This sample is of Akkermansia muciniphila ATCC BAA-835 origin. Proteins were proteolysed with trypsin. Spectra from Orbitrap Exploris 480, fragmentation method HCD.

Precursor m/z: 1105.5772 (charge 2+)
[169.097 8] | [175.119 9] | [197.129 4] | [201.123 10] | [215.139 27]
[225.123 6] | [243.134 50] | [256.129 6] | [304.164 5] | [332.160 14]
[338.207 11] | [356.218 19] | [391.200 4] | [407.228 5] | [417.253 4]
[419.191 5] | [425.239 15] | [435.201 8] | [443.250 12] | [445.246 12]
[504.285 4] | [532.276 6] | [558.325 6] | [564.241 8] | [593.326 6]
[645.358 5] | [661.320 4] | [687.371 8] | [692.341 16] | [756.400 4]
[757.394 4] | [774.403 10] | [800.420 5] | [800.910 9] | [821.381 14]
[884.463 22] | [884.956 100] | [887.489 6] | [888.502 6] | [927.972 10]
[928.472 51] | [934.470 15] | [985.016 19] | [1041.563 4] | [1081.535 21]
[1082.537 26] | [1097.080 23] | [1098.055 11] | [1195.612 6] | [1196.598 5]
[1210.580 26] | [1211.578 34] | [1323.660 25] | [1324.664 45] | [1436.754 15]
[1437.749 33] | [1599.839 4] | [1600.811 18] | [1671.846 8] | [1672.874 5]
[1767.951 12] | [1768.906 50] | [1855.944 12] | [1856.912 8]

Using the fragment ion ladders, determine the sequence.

Neutral precursor mass: 2209.140 Da, from m/z 1105.5772 at charge 2+.

y series, read from the C-terminus, starting from water plus a proton (19.018):
y1 175.119: +156.101 = R
y2 304.164: +129.045 = E
y3 435.201: +131.037 = M
y4 564.241: +129.040 = E
y5 692.341: +128.100 = K
y6 821.381: +129.040 = E
y7 934.470: +113.089 = L/I
y8 1081.535: +147.065 = F
y9 1210.580: +129.045 = E
y10 1323.660: +113.080 = L/I
y11 1436.754: +113.094 = L/I
What remains between the final y ion and the whole peptide (MH+)? 773.39 = a gap that this step does not resolve

The b series goes from the N-terminus, and its starting value is a proton (1.007):
b2 243.134: +242.127 = maybe E + L/I, or K + N; order not shown
b3 356.218: +113.084 = L/I
b4 443.250: +87.032 = S
b ion 774.403: +331.153 = a gap that this step does not resolve
b ion 887.489: +113.086 = L/I

Together the steps give <242.127>LS<331.153>LLEFLEKEMER, with each open stretch written as its mass. Each L may be isoleucine.

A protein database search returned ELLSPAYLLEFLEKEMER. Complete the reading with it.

The gap of 242.127 is EL, calculated 242.127.
The gap of 331.153 is PAY, calculated 331.153.
Its calculated mass is 2209.134 Da, and the precursor gives 2209.140.

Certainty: 0.99
What each peak is: 175.119 -> y1 | 304.164 -> y2 | 435.201 -> y3 | 564.241 -> y4 | 692.341 -> y5 | 821.381 -> y6 | 934.470 -> y7 | 1081.535 -> y8 | 1210.580 -> y9 | 1323.660 -> y10 | 1436.754 -> y11 | 800.420 -> y12++ | 884.463 -> y14++ | 927.972 -> y15++ | 243.134 -> b2 | 356.218 -> b3 | 443.250 -> b4 | 774.403 -> b7 | 887.489 -> b8 | 225.123 -> b2-H2O | 338.207 -> b3-H2O | 425.239 -> b4-H2O | 593.326 -> b6-H2O | 756.400 -> b7-H2O | 215.139 -> a2 | 169.097 -> internal PA | 201.123 -> internal LS | 256.129 -> internal SPA | 332.160 -> internal PAY | 419.191 -> internal SPAY | 445.246 -> internal PAYL | 558.325 -> internal PAYLL | 687.371 -> internal PAYLLE | 1082.537 -> y8 isotope | 1211.578 -> y9 isotope